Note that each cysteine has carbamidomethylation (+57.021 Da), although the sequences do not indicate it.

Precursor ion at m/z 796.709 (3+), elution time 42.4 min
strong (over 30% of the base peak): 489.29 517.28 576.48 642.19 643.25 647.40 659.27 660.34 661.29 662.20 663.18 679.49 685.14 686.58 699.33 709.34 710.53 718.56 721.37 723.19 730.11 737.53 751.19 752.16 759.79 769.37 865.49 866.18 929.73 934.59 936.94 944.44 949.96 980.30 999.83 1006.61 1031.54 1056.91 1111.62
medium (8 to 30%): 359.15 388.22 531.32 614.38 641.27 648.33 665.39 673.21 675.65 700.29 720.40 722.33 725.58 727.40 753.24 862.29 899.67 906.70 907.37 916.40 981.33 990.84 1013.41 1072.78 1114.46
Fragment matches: 359.15 (y3 +DPK); 517.28 (y5 +SA); 659.27 (y7 +AA); 679.49 (y14++); 723.19 (y15++ +S); 929.73 (y19++); 531.32 (b6); 944.44 (b10); 1031.54 (b11 +S); 865.49 (b18++); 641.27 (y7-H2O); 1013.41 (b11-H2O); 916.40 (a10); 980.30 (y20++ or b21++); 660.34 (y7 isotope)
Suggested sequence: AAEGTTLNDASPSTADNLAASADPK (90%)
Modifications: none | Formula: C97H158N28O42 | Share of listed intensity explained: 27% | Cleavages seen: 6 of 24 | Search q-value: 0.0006 | Taxon: Trypanosoma cruzi | Measured neutral mass: 2387.105 Da | Order not shown by the fragments: A1-T6, L7-A10, P12-L18, S21-A22, D23-K25

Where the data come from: Organism of origin: Trypanosoma cruzi Dm28c. Sample conditions: strain: Dm28c; genotype: wild type. The peptides come from proteins digested with trypsin. The data come from LTQ Orbitrap XL ETD. Fragment masses are of low resolution, good to about 0.5 m/z.